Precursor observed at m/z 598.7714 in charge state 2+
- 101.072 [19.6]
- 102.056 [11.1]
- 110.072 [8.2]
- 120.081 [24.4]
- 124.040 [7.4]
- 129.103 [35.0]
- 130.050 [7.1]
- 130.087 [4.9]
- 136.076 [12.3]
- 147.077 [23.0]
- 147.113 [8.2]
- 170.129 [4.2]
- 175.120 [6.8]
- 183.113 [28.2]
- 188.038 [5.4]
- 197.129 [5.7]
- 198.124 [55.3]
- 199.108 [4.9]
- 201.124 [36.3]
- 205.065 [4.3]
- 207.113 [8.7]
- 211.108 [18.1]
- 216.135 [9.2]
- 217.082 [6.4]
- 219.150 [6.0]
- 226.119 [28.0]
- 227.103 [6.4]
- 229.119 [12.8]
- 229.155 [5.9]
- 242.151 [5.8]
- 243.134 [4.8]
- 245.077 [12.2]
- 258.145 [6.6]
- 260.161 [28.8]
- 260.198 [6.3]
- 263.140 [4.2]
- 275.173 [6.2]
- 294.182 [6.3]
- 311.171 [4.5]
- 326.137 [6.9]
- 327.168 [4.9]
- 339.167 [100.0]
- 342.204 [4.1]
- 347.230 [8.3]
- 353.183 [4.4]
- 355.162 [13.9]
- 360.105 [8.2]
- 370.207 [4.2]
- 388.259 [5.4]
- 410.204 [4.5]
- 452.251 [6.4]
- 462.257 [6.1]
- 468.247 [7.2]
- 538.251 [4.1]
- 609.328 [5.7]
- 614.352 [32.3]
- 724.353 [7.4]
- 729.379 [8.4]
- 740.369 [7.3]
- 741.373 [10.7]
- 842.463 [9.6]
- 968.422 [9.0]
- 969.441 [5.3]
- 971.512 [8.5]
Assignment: EVDEDFDSKL (highly likely)
Modifications: none
Chemical formula: C51H77N11O22
Monoisotopic mass: 1195.5245 Da
Error: +3.2 ppm
Intensity explained: 19%
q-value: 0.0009
From protein: EF-hand domain-containing protein D2 (EFHD2, Q96C19)
Specificity: one end was not made by the enzyme
Annotated peaks:
102.056,a1
120.081,F immonium
201.124,a2
211.108,b2-H2O
229.119,b2
260.198,y2
326.137,b3-H2O
347.230,y3
462.257,y4
609.328,y5
724.353,y6
968.422,y8

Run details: The origin of the sample is Homo sapiens. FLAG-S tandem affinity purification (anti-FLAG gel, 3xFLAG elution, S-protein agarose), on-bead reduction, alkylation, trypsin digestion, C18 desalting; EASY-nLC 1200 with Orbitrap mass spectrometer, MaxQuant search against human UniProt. The sample: strain: SK-MEL-103; material: cells; treatment: bait: empty vector (FLAG-S); extract: tandem affinity purification (anti-FLAG then S-protein). The digestion used trypsin. Peptides were fragmented with HCD and the spectra were recorded on Q Exactive.